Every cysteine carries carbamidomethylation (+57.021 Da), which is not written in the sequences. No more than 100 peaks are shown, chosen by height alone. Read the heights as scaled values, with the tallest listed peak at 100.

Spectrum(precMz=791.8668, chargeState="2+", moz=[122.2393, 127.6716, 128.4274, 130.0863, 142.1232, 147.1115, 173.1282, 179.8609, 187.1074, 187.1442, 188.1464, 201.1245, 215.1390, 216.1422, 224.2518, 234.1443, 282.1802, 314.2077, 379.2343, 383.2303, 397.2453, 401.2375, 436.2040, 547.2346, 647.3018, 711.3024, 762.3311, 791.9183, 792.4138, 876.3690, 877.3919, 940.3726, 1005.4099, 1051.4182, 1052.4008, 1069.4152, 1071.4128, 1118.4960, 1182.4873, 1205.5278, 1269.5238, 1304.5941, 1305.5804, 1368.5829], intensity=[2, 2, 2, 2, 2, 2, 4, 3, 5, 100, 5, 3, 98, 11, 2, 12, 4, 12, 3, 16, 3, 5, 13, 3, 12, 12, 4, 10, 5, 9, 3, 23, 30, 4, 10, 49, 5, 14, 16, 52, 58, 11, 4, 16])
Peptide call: TLVSIENDM[Oxidation]QSDSK
Estimated probability: 99%
Modified residues: oxidation on M9
Calculated monoisotopic mass: 1581.7192 Da
Cleavages seen: 9 of 13
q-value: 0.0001
From protein: Heat shock protein 75 kDa, mitochondrial (LOC113508241, A0A7E5X1F1)
Neutral mass: 1581.719 Da
Order not fixed by the main ion series: T1-L2, N7-D8, M9-Q10, S11-D12
Assignments: 130.09: y1-NH3+, 147.11: y1+, 173.13: internal SI-CO, 187.11: internal VS, 187.14: a2+, 188.15: a2+ isotope, 201.12: internal SI, 215.14: b2+, 216.14: b2+ isotope, 234.14: y2+, 314.21: b3+, 383.23: b4-H2O+, 401.24: b4+, 436.20: y4+, 547.23: y5-NH3+, 647.30: y6-CH4SO+, 711.30: y6+, 762.33: y7-CH4SO+, 876.37: y8-CH4SO+, 940.37: y8+, 1005.41: y9-CH4SO+, 1051.42: y9-H2O+, 1052.40: y9-NH3+, 1069.42: y9+, 1118.50: y10-CH4SO+, 1182.49: y10+, 1205.53: y11-CH4SO+, 1269.52: y11+, 1304.59: y12-CH4SO+, 1368.58: y12+

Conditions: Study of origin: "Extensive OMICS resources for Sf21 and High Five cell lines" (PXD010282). Species listed for the study: Spodoptera frugiperda and Trichoplusia ni. The sample: strain: High Five; material: cells; extract: tryptic peptides, high pH reversed-phase prefractionated; method: MaxQuant Andromeda peak list, HCD FTMS. The proteins underwent trypsin digestion. Charge deconvolution was applied to those fragments whose charge was readable.